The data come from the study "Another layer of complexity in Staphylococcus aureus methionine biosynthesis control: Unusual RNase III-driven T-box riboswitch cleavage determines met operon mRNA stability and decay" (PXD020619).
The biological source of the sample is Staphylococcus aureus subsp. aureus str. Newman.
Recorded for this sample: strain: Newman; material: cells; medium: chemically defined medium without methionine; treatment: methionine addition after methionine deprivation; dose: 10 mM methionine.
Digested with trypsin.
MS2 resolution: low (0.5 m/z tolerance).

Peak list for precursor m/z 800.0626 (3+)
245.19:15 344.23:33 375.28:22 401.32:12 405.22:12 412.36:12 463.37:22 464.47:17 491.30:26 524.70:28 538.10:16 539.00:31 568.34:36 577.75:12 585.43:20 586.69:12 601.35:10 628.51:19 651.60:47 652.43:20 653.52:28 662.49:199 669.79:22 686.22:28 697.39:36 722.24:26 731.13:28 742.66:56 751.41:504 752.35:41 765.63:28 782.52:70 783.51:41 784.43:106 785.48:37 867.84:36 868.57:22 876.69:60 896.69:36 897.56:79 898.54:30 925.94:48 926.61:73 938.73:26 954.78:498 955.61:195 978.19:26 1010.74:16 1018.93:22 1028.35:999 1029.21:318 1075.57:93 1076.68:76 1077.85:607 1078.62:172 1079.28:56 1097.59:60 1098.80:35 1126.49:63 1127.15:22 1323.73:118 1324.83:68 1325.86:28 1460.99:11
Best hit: FPVFGVQYHPESILSEYGYR(+10)
Match probability: 0.99
Share of listed intensity explained: 69%
Bonds covered: 12 of 19
Organism: Staphylococcus aureus
Peak labels: 245.19 = b2; 344.23 = b3; 463.37 = a4; 491.30 = b4; 568.34 = y4; 651.60 = b11++; 653.52 = y11-H2O++; 662.49 = y11++; 697.39 = y5; 731.13 = y12++; 751.41 = b13++ or y19+++; 784.43 = y6; 785.48 = y6 13C; 876.69 = y14++; 897.56 = y7; 898.54 = y7 13C; 925.94 = y15++; 954.78 = y16++; 1028.35 = y17++; 1075.57 = b9; 1076.68 = b9 13C; 1077.85 = y18++; 1097.59 = y9; 1323.73 = y11; 1324.83 = y11 13C